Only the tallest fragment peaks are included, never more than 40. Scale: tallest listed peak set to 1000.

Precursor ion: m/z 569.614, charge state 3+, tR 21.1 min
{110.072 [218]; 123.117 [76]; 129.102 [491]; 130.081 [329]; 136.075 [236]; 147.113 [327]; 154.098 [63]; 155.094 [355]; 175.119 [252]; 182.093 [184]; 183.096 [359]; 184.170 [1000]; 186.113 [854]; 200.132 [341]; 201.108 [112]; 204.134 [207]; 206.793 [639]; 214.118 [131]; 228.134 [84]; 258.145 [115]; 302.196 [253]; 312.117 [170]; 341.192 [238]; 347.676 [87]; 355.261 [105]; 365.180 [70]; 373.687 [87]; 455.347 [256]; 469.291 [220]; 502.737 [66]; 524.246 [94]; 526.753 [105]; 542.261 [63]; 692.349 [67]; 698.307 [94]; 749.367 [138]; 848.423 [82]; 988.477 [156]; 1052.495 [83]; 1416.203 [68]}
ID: QAEVNIGM[Oxidation]VGHVDHGK (prob. 99%)
Elemental formula: C71H115N23O24S
Calculated monoisotopic mass: 1705.8206 Da
Explained intensity: 28%
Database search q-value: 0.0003
Protein match: Translation initiation factor 2 subunit gamma (eif2g, Q8U082)
Protein's organism: Pyrococcus furiosus
What each peak is: [(110.07, "Imm-H"), (129.10, "y1-H2O"), (147.11, "y1"), (182.09, "b2-H2O"), (204.13, "y2"), (312.12, "b3-NH3"), (341.19, "y3"), (524.25, "b5-H2O"), (526.75, "y10 2+"), (542.26, "b5"), (692.35, "y6"), (749.37, "y7"), (848.42, "y8"), (1052.50, "y10")]

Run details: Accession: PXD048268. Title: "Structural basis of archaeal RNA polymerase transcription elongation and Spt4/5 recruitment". Sample source (organism): Pyrococcus furiosus. Structure-function study of archaeal RNA polymerase and Spt4/5 in Pyrococcus furiosus. Affinity purification-mass spectrometry compared His-tagged RNA polymerase (rpoD-tagged strain) pulldowns with a His-tag-only control strain to identify interacting proteins, four replicates each. Conditions of this sample: material: His-tag affinity eluate from cell lysate; genotype: His-tagged rpoD (RNA polymerase subunit D); treatment: pulldown bait: His-tagged RNA polymerase; time: 12 hours growth; medium: half-strength SME with yeast extract, peptone, pyruvate; setting: 95 °C, anaerobic. The protease here was trypsin. Instrument of acquisition: Q Exactive HF.